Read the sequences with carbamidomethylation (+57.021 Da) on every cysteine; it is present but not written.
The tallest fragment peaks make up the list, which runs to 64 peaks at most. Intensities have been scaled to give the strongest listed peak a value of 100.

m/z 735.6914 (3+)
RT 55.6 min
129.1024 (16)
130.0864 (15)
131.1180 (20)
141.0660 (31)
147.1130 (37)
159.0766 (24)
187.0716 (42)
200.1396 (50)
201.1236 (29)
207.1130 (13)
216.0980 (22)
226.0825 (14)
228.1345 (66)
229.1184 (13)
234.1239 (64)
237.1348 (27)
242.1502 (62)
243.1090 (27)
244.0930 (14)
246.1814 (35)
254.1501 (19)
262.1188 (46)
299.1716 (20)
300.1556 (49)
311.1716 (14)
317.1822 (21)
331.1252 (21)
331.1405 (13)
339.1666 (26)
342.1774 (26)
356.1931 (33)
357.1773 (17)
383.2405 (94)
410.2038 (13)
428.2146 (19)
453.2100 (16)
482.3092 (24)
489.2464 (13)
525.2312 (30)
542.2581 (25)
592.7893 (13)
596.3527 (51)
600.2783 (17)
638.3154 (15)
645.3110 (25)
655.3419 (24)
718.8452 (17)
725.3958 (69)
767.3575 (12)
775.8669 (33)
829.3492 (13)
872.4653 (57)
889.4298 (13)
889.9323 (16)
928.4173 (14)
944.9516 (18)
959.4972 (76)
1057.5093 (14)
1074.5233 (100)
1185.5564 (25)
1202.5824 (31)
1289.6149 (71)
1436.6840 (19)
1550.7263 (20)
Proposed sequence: ADLQNINFSQDSFENVHVK
Confidence in the match: 0.99
Mods: none
Chemical formula: C96H145N27O33
Monoisotopic mass: 2204.0498 Da
Error: +1.2 ppm
Explained intensity: 86%
Bond coverage: 17 of 18
Precursor neutral mass: 2204.052 Da
Residues the ladder does not order: A1-D2
Interpreted peaks:
129.1024 (16) y(1)-H2O
130.0864 (15) y(1)-NH3
131.1180 (20) ?
141.0660 (31) ?
147.1130 (37) y(1)
159.0766 (24) a(2)
187.0716 (42) b(2)
200.1396 (50) NI-CO internal
201.1236 (29) DL-CO internal
207.1130 (13) ?
216.0980 (22) SQ internal
226.0825 (14) ?
228.1345 (66) NI internal
229.1184 (13) DL internal
234.1239 (64) NF-CO internal
237.1348 (27) VH internal
242.1502 (62) LQ internal
243.1090 (27) QN internal
244.0930 (14) QD internal
246.1814 (35) y(2)
254.1501 (19) ?
262.1188 (46) NF internal
299.1716 (20) ?
300.1556 (49) b(3)
311.1716 (14) ?
317.1822 (21) ?
331.1252 (21) SQD internal
331.1405 (13) ?
339.1666 (26) ?
342.1774 (26) NIN internal
356.1931 (33) LQN internal
357.1773 (17) DLQ internal
383.2405 (94) y(3)
410.2038 (13) b(4)-H2O
428.2146 (19) b(4)
453.2100 (16) ?
482.3092 (24) y(4)
489.2464 (13) NINF internal
525.2312 (30) b(5)-NH3
542.2581 (25) b(5)
592.7893 (13) y(10)-H2O^2+
596.3527 (51) y(5)
600.2783 (17) ?
638.3154 (15) b(6)-NH3
645.3110 (25) y(11)^2+
655.3419 (24) b(6)
718.8452 (17) y(12)^2+
725.3958 (69) y(6)
767.3575 (12) y(13)-NH3^2+
775.8669 (33) y(13)^2+
829.3492 (13) ?
872.4653 (57) y(7)
889.4298 (13) y(15)^2+
889.9323 (16) y(15)^2+ M+1
928.4173 (14) ?
944.9516 (18) y(16)-NH3^2+
959.4972 (76) y(8)
1057.5093 (14) ?
1074.5233 (100) y(9)
1185.5564 (25) y(10)-NH3
1202.5824 (31) y(10)
1289.6149 (71) y(11)
1436.6840 (19) y(12)
1550.7263 (20) y(13)

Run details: Species listed for the study: Sulfurospirillum multivorans and Sulfurospirillum cavolei NBRC 109482. Conditions of this sample: material: cells; extract: crude extract, short SDS gel cleanup. Enzyme: trypsin. Recorded with HCD fragmentation (instrument: Orbitrap Fusion).